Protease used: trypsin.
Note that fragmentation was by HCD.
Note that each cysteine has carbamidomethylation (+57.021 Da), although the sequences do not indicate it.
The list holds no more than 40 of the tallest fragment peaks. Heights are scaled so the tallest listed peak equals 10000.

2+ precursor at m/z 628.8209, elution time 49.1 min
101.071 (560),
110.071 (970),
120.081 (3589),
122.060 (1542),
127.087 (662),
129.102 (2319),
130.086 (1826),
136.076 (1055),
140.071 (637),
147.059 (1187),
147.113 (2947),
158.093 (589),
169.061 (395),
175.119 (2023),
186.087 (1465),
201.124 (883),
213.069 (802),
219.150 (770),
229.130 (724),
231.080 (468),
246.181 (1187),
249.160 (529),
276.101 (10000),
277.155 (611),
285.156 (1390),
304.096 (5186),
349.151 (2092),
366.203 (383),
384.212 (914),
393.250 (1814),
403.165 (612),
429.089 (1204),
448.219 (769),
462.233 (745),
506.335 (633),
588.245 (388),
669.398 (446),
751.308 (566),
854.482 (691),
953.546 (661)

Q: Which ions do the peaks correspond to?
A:
mz,ion
147.113,y1
246.181,y2
393.250,y3
506.335,y4
669.398,y5
854.482,y7
953.546,y8
304.096,b2
403.165,b3
588.245,b5
751.308,b6
129.102,y1-H2O
130.086,y1-NH3
147.059,a1
276.101,a2
158.093,int. GQ-CO
186.087,int. GQ
249.160,int. YI-CO
277.155,int. YI
285.156,int. VGQ
349.151,int. GQY
448.219,int. VGQY
462.233,int. GQYI
101.071,immonium Q
120.081,immonium F
136.076,immonium Y

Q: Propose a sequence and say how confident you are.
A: (+43.01)-MEVGQYIFVK
ID confidence: 99%

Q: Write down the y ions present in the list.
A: y1, y2, y3, y4, y5, y7 and y8.

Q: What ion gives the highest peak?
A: At m/z 276.101 the ion is a2, which denotes the first 2 residues (ME), charge 1+, minus CO.